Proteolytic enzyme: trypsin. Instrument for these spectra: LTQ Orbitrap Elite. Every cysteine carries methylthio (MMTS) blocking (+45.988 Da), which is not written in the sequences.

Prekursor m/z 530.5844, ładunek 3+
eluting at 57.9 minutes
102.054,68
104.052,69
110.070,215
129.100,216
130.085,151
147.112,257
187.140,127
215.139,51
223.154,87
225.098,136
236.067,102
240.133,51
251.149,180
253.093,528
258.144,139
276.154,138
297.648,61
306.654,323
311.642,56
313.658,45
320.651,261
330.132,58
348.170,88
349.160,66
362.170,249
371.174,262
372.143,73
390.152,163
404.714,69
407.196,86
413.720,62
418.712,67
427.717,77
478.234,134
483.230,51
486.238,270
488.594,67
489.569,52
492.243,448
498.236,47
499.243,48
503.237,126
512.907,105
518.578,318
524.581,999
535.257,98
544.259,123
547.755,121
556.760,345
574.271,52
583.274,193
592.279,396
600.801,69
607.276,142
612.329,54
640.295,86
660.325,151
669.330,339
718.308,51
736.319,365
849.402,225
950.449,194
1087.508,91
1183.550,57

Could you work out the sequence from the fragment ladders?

The uncharged mass of the precursor at m/z 530.5844 (3+) is 1588.731 Da.

y ladder, starting at 19.018 for water plus a proton, read from the C-terminus:
y1 147.112: +128.094 = K
y2 276.154: +129.042 = E
y3 407.196: +131.042 = M
y4 478.234: +71.038 = A
y5 607.276: +129.042 = E
y6 736.319: +129.043 = E
y7 849.402: +113.083 = L/I
y8 950.449: +101.047 = T
y9 1087.508: +137.059 = H
Gap from the last y ion to MH+: 502.23 = an unresolved gap

Here is the b series, read from the N-terminus and starting from a proton (1.007):
b2 253.093: +252.086 = a mass that would fit D + H
b3 390.152: +137.059 = H
b4 503.237: +113.085 = L/I
b5 640.295: +137.058 = H
b? 1183.550: +543.255 = an unresolved gap
MH+ - H2O - last b ion: 388.18 = an unresolved gap

Partial sequence: (252.086 Da)HLHTLEEAMEK. L = Leu or Ile.

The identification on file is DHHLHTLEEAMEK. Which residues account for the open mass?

DH weighs 252.086, for the gap of 252.086.
Its calculated mass is 1588.730 Da, and the precursor gives 1588.731.

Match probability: 99%
Explained peaks: 102.054 immonium E; 104.052 immonium M; 110.070 immonium H; 130.085 y1-17; 147.112 y1; 215.139 int TL; 223.154 int HL-28; 225.098 a2; 251.149 int HL; 253.093 b2; 258.144 y2-18; 276.154 y2; 311.642 b5-18^2+; 320.651 b5^2+; 330.132 int EEA; 362.170 b6-18^2+; 371.174 b6^2+; 372.143 b3-18; 390.152 b3; 407.196 y3; 418.712 b7-18^2+; 427.717 b7^2+; 478.234 y4; 483.230 b8-18^2+; 492.243 b8^2+; 503.237 b4; 524.581 parent-18^3+; 535.257 y9-18^2+; 544.259 y9^2+; 547.755 b9-18^2+; 556.760 b9^2+; 583.274 b10-18^2+; 592.279 b10^2+; 600.801 y10^2+; 607.276 y5; 640.295 b5; 660.325 y11-18^2+; 669.330 y11^2+; 718.308 y6-18; 736.319 y6; 849.402 y7; 950.449 y8; 1087.508 y9; 1183.550 b10